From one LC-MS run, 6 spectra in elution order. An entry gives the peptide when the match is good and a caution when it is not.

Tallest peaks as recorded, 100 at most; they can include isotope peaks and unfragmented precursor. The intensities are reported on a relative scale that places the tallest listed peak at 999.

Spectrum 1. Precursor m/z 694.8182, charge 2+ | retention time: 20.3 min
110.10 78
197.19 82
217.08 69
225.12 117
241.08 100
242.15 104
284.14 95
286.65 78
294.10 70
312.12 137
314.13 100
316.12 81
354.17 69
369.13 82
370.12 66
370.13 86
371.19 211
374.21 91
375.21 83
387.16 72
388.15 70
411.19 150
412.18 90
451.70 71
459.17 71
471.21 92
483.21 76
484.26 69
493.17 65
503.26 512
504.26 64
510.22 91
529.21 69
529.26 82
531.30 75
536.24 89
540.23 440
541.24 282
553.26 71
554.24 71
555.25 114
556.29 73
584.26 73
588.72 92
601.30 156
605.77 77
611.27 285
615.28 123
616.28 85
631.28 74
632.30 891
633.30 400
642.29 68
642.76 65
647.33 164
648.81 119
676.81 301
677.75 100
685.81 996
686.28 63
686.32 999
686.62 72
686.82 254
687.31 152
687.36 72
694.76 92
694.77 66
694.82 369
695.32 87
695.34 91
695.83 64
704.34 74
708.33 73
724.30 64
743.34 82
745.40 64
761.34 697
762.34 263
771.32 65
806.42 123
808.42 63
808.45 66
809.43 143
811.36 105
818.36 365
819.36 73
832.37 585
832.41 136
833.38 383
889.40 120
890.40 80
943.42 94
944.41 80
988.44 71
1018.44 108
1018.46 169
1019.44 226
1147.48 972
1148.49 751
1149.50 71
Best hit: QLEE(+57.02)AEEEAQR
Certainty: 60%
Lower-ranked matches: QLE(+57.02)EAEEEAQR, 15%
Explained peaks (best match): 686.32 = parent-H2O(2+) M+1 | 685.81 = parent-H2O(2+) | 1147.48 = y_9 | 632.30 = y_5 | 1148.49 = y_9 M+1 | 761.34 = y_6 | 832.37 = y_7 | 503.26 = y_4 | 540.23 = b_4-NH3 | 633.30 = y_5 M+1 | 833.38 = y_7 M+1 | 541.24 = b_4-NH3 M+1 | 762.34 = y_6 M+1 | 686.82 = parent-H2O(2+) M+2 | 371.19 = b_3 | 687.31 = parent-H2O(2+) M+3 | 225.12 = b_2-NH3 | 1018.44 = y_8 | 242.15 = b_2 | 374.21 = y_3 | 743.34 = y_6-H2O | 316.12 = EE(+57.02) internal | 459.17 = AEEE internal | 504.26 = y_4 M+1

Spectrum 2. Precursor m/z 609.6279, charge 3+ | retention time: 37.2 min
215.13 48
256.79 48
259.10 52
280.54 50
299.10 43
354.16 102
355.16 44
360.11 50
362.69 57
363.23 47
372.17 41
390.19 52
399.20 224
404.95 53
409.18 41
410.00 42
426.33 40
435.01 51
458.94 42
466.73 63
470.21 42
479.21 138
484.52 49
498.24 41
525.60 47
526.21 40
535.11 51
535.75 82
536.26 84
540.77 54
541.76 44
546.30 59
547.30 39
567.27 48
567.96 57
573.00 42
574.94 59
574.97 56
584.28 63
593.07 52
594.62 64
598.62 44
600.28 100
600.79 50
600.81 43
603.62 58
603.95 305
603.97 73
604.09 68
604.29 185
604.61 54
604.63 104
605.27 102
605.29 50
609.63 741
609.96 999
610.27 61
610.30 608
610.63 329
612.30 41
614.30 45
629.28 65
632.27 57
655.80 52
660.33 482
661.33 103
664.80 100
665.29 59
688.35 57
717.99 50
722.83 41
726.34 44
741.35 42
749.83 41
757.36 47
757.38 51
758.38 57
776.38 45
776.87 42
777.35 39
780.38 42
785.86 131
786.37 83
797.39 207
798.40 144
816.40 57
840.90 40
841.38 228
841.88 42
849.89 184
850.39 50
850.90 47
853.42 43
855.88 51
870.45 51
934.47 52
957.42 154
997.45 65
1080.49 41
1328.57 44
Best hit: KQELEEIC(+57.02)HDLE(+57.02)AR
Certainty: 40%
Lower-ranked matches: KQELEEIC(+57.02)HD(+57.02)LEAR, 30%
Explained peaks (best match): 609.96 = parent(3+) M+1 | 609.63 = parent(3+) | 610.30 = parent(3+) M+2 | 660.33 = y_5 | 610.63 = parent(3+) M+3 | 603.95 = parent-NH3(3+) | 841.38 = y_13-NH3(2+) | 399.20 = y_6(2+) | 797.39 = y_6 | 604.29 = parent-NH3(3+) M+1 | 849.89 = y_13(2+) | 957.42 = y_7 | 798.40 = y_6 M+1 | 479.21 = y_7(2+) | 785.86 = y_12(2+) | 604.63 = parent-NH3(3+) M+2 | 661.33 = y_5 M+1 | 354.16 = ELE-H2O internal | 664.80 = y_10(2+) | 600.28 = y_9(2+) | 536.26 = y_8(2+) M+1 | 535.75 = y_8(2+) | 584.28 = b_9(2+) | 665.29 = y_10(2+) M+1 | 603.62 = parent-H2O(3+) | 390.19 = y_6-H2O(2+) | 757.38 = b_6 | 870.45 = b_7 | 850.39 = y_13(2+) M+1 | 1328.57 = y_10 | 853.42 = b_7-NH3 | 470.21 = y_7-H2O(2+) | 841.88 = y_13-NH3(2+) M+1 | 372.17 = ELE internal | 777.35 = y_12-NH3(2+)

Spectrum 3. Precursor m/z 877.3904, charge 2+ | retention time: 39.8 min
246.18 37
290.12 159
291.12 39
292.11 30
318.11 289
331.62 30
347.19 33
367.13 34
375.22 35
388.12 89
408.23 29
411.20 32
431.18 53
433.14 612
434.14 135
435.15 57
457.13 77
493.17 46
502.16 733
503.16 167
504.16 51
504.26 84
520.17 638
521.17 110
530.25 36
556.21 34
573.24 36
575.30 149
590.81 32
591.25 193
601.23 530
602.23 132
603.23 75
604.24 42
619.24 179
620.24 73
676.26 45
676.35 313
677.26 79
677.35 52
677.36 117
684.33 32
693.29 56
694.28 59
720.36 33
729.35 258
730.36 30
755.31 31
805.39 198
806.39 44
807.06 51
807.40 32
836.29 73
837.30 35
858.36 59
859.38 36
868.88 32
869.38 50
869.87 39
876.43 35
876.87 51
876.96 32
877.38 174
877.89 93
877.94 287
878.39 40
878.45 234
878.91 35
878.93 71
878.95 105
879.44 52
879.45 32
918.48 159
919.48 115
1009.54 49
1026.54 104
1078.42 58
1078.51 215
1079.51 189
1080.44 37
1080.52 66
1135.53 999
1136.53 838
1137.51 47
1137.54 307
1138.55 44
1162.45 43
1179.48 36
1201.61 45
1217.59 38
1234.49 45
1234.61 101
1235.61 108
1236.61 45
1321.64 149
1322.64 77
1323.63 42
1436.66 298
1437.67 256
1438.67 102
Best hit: (+57.02)-MEDSVGC(+57.02)LETAEEVK
Certainty: 70%
Explained peaks: 1135.53 = y_10 | 1136.53 = y_10 M+1 | 502.16 = b_4-H2O | 520.17 = b_4 | 433.14 = b_3 | 601.23 = b_5-H2O | 676.35 = y_6 | 1137.54 = y_10 M+2 | 1436.66 = y_13 | 318.11 = b_2 | 1437.67 = y_13 M+1 | 1078.51 = y_9 | 805.39 = y_7 | 591.25 = a_5 | 1079.51 = y_9 M+1 | 619.24 = b_5 | 877.38 = parent(2+) | 503.16 = b_4-H2O M+1 | 290.12 = a_2 | 918.48 = y_8 | 575.30 = y_5 | 1321.64 = y_12 | 434.14 = b_3 M+1 | 602.23 = b_5-H2O M+1 | 919.48 = y_8 M+1 | 521.17 = b_4 M+1 | 1235.61 = y_11 M+1 | 1438.67 = y_13 M+2 | 1234.61 = y_11 | 877.89 = parent(2+) M+1 | 504.26 = y_4 | 1322.64 = y_12 M+1 | 603.23 = b_5-H2O M+2 | 620.24 = b_5 M+1 | 836.29 = b_7 | 1080.52 = y_9 M+2 | 1078.42 = b_9 | 431.18 = EDSV internal | 677.35 = y_6 M+1 | 504.16 = b_4-H2O M+2 | 869.38 = parent-NH3(2+) M+1 | 1236.61 = y_11 M+2 | 676.26 = b_6 | 806.39 = y_7 M+1 | 1138.55 = y_10 M+3 | 604.24 = b_5-H2O M+3 | 1323.63 = y_12 M+2 | 878.39 = parent(2+) M+2 | 291.12 = a_2 M+1 | 1217.59 = y_11-NH3 | 246.18 = y_2 | 1179.48 = b_10 | 837.30 = b_7 M+1 | 375.22 = y_3 | 807.40 = y_7 M+2 | 868.88 = parent-NH3(2+)

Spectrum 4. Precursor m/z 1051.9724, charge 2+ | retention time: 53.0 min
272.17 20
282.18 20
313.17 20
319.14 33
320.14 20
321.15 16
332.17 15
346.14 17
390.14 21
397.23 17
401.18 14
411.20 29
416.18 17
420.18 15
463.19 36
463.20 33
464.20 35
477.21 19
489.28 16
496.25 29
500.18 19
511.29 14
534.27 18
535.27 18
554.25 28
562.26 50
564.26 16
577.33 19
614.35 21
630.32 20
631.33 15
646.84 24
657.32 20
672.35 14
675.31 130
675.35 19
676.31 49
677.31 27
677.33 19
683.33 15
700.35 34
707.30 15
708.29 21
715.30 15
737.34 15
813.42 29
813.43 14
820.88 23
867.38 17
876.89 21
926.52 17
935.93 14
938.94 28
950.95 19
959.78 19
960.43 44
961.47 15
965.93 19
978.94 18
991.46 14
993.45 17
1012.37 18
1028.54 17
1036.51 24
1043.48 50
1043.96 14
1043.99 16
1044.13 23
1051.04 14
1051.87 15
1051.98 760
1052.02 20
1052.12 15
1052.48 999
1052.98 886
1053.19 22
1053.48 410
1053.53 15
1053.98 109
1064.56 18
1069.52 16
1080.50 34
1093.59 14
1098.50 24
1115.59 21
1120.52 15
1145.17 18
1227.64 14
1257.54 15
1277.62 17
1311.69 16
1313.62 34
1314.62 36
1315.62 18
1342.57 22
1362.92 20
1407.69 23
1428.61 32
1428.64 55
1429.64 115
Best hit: FWEVISDEHGIDPTGTYH
Certainty: 99%
Explained peaks: 1052.48 = parent(2+) M+1 | 1052.98 = parent(2+) M+2 | 1051.98 = parent(2+) | 1053.48 = parent(2+) M+3 | 675.31 = y_6 | 1428.64 = b_12 | 562.26 = b_4 | 1043.48 = parent-NH3(2+) | 676.31 = y_6 M+1 | 960.43 = y_9 | 1314.62 = b_11 M+1 | 463.19 = b_3 | 1313.62 = b_11 | 319.14 = y_2 | 1428.61 = y_13 | 820.88 = y_15(2+) | 657.32 = b_11(2+) | 477.21 = y_4 | 675.35 = b_5 | 1315.62 = b_11 M+2 | 1043.99 = parent-NH3(2+) M+1 | 420.18 = y_3

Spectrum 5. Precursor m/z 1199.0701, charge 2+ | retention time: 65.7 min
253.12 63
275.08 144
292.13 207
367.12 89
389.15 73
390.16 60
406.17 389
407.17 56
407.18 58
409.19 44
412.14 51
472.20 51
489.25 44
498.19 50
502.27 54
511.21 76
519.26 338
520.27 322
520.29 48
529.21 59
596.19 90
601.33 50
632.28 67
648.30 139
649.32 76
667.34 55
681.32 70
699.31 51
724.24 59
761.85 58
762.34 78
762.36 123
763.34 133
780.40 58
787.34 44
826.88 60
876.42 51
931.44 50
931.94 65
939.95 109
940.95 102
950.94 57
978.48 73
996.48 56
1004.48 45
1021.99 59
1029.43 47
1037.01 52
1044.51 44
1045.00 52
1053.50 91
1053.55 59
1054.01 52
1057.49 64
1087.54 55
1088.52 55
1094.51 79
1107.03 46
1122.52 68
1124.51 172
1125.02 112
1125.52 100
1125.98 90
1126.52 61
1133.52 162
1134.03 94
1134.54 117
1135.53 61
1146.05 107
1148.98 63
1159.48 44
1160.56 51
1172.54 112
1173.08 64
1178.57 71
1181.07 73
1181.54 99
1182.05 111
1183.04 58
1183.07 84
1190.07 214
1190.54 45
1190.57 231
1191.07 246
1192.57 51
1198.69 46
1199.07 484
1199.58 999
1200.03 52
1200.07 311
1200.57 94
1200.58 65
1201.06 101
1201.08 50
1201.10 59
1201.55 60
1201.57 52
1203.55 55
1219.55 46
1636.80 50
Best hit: EE(+57.02)NVGLHQTLDQTLNELNC(+57.02)I
Certainty: 20%
Lower-ranked matches: E(+57.02)ENVGLHQTLDQTLNELNC(+57.02)I, 15%
Explained peaks (best match): 1199.58 = parent(2+) M+1 | 1199.07 = parent(2+) | 406.17 = y_3 | 519.26 = y_4 | 1200.07 = parent(2+) M+2 | 292.13 = y_2 | 1124.51 = b_19-H2O(2+) | 1133.52 = b_19(2+) | 648.30 = y_5 | 1134.54 = b_19(2+) M+2 | 1125.02 = b_19-H2O(2+) M+1 | 939.95 = b_16(2+) | 1125.52 = b_19-H2O(2+) M+2 | 1134.03 = b_19(2+) M+1 | 1200.57 = parent(2+) M+3 | 1053.50 = b_18(2+) | 762.34 = y_6 | 511.21 = b_4-H2O | 389.15 = y_3-NH3 | 1178.57 = b_10 | 681.32 = b_6-H2O | 1200.58 = parent(2+) M+3 | 761.85 = b_13(2+) | 996.48 = b_17(2+) | 1054.01 = b_18(2+) M+1 | 412.14 = b_3-H2O | 1160.56 = b_10-H2O | 1219.55 = y_10

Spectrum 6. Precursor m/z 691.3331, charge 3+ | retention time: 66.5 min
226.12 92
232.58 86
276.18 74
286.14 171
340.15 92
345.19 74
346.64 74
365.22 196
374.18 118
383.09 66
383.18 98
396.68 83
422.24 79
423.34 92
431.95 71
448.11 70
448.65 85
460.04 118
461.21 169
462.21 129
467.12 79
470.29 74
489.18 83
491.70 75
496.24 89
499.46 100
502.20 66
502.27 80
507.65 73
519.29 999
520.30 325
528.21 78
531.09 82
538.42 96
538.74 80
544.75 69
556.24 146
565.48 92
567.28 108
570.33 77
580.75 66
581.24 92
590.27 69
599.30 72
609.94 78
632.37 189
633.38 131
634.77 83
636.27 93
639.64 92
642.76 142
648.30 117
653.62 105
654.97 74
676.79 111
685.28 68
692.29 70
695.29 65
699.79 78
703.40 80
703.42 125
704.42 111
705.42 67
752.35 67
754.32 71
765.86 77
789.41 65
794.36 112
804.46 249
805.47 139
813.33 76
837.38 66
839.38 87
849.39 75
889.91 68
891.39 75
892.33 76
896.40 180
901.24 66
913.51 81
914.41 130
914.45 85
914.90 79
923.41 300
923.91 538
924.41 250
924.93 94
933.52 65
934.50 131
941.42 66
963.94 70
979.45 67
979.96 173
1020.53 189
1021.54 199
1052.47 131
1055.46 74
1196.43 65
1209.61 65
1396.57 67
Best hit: IIGLDQVAGM(+15.99)SETALPGAFK with a calcium ion in place of two protons (+37.947 Da) (unlocalised)
Certainty: 90%
Explained peaks: 519.29 = y_5 | 923.91 = y_18(2+) M+1 | 520.30 = y_5 M+1 | 923.41 = y_18(2+) | 924.41 = y_18(2+) M+2 | 804.46 = y_8 | 1021.54 = y_10 M+1 | 365.22 = y_3 | 632.37 = y_6 | 1020.53 = y_10 | 979.96 = y_19(2+) | 805.47 = y_8 M+1 | 633.38 = y_6 M+1 | 1052.47 = b_10 | 914.41 = y_18-H2O(2+) | 703.42 = y_7 | 704.42 = y_7 M+1 | 502.27 = y_5-NH3 | 914.90 = y_18-H2O(2+) M+1 | 422.24 = y_4 | 705.42 = y_7 M+2

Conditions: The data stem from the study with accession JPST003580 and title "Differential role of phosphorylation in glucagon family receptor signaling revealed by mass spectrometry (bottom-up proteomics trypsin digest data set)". The sample was sourced from Homo sapiens. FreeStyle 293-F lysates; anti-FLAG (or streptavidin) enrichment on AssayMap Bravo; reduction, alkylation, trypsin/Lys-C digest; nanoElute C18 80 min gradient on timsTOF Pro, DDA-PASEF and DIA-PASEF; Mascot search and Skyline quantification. Sample details: strain: FreeStyle 293-F; material: cells; treatment: glucagon (1-29); dose: 1 µM; time: 10 min. Protein digestion was performed with trypsin.